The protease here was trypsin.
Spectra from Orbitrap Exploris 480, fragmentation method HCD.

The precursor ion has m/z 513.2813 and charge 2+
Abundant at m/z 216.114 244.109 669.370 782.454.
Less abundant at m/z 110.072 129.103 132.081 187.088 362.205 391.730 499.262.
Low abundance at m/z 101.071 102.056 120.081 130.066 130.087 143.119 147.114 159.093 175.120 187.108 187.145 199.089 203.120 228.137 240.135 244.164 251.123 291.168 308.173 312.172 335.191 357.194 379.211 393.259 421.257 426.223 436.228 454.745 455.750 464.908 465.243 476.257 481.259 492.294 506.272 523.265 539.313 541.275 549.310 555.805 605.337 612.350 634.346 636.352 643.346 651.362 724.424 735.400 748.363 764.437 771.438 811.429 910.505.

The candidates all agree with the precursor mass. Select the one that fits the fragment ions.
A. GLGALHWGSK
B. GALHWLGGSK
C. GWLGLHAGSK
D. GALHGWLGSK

Option C: GWLGLHAGSK. Matches among the b and y ions: 5 for A, 4 for B, 12 for C and 5 for D.

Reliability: 0.99
Fragment matches: 147.114 y1 +K; 291.168 y3 +GS; 362.205 y4 +A; 499.262 y5 +H; 612.350 y6 +L; 669.370 y7 +G; 335.191 y7 2+; 782.454 y8 +L; 391.730 y8 2+; 244.109 b2 +GW; 357.194 b3 +L; 735.400 b7; 129.103 y1-H2O; 130.087 y1-NH3; 481.259 y5-H2O; 651.362 y7-H2O; 764.437 y8-H2O; 476.257 y9-NH3 2+; 216.114 a2; 308.173 internal GLH; 379.211 internal GLHA; 421.257 internal LGLH; 110.072 imm(H); 159.093 imm(W)